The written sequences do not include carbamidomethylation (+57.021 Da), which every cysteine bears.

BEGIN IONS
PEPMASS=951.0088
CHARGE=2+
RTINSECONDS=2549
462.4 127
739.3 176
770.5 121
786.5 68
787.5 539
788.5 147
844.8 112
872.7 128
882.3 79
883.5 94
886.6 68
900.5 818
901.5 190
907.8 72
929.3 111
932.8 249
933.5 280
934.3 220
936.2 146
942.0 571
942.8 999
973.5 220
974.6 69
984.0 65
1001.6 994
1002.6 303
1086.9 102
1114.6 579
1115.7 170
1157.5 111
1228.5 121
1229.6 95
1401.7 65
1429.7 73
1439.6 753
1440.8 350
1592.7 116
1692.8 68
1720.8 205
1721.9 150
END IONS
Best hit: VLSR[+6.0201]PNAQELPSMYQR[+6.0201] - 99%
Modifications: a heavy SILAC label on R4 and a heavy SILAC label on R16
Precursor mass error: +0.1 ppm
Intensity explained: 72%
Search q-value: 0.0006
Source protein: Prohibitin-2 (Phb2, O35129)
Position in protein: 108-123
Organism: Mus musculus
Marked peaks:
  462.4 b(4)
  770.5 y(6)-NH3
  787.5 y(6)
  788.5 y(6) M+1
  872.7 b(8)
  882.3 y(7)-H2O
  883.5 y(7)-NH3
  900.5 y(7)
  901.5 y(7) M+1
  942.0 p-H2O++
  973.5 a(9)
  1001.6 b(9)
  1002.6 b(9) M+1
  1114.6 b(10)
  1115.7 b(10) M+1
  1157.5 y(9)
  1228.5 y(10)
  1229.6 y(10) M+1
  1401.7 a(13)
  1429.7 b(13)
  1439.6 y(12)
  1440.8 y(12) M+1
  1592.7 b(14)
  1692.8 a(15)
  1720.8 b(15)
  1721.9 b(15) M+1

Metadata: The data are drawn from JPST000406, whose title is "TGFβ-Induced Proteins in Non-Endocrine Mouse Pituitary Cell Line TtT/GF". The sample derives from Mus musculus. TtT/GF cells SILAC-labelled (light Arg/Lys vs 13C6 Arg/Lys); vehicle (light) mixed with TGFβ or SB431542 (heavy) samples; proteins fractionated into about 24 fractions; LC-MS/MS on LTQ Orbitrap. Experimental condition: strain: TtT/GF; material: cultured cells; silac mix: vehicle (light) and TGFβ (heavy); fraction: fraction 22. Proteins were digested with trypsin. Mass spectrometer: LTQ Orbitrap. Low-resolution MS/MS; allow 0.5 m/z on fragment masses.